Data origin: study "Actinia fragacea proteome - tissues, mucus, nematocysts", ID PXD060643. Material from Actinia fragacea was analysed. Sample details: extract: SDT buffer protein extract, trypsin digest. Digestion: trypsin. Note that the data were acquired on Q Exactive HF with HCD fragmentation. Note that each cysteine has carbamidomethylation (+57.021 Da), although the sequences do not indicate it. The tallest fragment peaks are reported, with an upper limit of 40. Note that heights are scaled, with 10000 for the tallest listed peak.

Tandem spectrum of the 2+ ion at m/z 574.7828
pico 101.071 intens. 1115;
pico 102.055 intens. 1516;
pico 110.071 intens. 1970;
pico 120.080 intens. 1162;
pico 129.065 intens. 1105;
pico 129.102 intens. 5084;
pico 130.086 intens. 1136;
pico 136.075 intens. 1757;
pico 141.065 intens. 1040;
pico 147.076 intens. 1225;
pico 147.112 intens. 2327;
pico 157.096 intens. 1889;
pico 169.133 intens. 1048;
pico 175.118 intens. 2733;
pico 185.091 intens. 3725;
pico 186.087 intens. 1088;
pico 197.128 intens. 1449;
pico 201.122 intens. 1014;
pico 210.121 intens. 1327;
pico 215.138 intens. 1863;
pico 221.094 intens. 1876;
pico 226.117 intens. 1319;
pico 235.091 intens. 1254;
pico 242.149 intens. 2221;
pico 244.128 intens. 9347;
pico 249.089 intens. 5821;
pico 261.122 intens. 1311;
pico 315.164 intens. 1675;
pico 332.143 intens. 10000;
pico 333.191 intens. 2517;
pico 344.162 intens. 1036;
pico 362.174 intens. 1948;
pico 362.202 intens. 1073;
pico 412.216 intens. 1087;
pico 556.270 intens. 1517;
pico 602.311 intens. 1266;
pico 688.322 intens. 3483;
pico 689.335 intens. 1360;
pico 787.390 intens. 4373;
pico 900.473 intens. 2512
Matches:
  M[+15.9949]TIVDPNNTK (prob. 99%)
Chemical formula: C47H81N13O18S | Share of listed intensity explained: 39% | Precursor neutral mass: 1147.551 Da | Cleavage: one end was not made by the enzyme | Residues the ladder does not order: M1-T2, D5-N7, N8-T9
Fragment matches:
ion	m/z
y1-H2O	129.102
y1-NH3	130.086
y1	147.112
b2-CH4SO	185.091
a2	221.094
b2	249.089
b3-H2O	344.162
b3	362.174
y3	362.202
y5-NH3	556.270
y6	688.322
y7	787.390
y8	900.473